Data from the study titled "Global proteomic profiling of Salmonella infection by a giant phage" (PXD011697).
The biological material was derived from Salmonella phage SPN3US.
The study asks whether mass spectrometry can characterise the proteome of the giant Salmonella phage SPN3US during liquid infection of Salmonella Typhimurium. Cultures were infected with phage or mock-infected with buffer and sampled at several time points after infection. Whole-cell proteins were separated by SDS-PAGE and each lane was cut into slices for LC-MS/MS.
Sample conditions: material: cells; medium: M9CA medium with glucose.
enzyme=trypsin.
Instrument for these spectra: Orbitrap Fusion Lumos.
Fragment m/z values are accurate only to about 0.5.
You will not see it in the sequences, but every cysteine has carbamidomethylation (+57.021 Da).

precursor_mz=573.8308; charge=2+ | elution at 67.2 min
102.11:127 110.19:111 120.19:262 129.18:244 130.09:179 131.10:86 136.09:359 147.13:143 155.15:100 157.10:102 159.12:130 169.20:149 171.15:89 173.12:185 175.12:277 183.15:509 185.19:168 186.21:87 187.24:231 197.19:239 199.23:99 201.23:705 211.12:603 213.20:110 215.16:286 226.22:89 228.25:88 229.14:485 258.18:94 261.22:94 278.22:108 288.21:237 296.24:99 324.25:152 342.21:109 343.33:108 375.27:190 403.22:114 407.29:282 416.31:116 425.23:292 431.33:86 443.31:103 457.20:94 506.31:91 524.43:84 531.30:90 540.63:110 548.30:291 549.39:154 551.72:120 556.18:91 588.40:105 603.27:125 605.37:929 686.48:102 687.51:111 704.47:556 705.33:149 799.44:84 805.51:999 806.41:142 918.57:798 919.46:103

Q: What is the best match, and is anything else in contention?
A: (+42.01)-SVITVGPYLR (85%)

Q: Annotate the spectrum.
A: 805.51 (y7) | 605.37 (y5) | 918.57 (y8) | 201.23 (a2) | 211.12 (b2-H2O) | 704.47 (y6) | 229.14 (b2) | 136.09 (immonium Y) | 425.23 (b4-H2O) | 548.30 (y4) | 175.12 (y1) | 288.21 (y2) | 130.09 (b1) | 324.25 (b3-H2O) | 705.33 (y6 M+1) | 806.41 (y7 M+1) | 102.11 (a1) | 403.22 (y7 2+) | 342.21 (b3) | 443.31 (b4) | 919.46 (y8 M+1) | 157.10 (y1-H2O) | 531.30 (y4-NH3)

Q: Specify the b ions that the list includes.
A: b1, b2, b3 and b4.

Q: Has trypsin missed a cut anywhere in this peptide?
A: It has none.

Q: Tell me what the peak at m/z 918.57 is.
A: m/z 918.57: y8, the last 8 residues (ITVGPYLR), charge 1+.

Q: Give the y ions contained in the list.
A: y1, y2, y4, y5, y6, y7 and y8.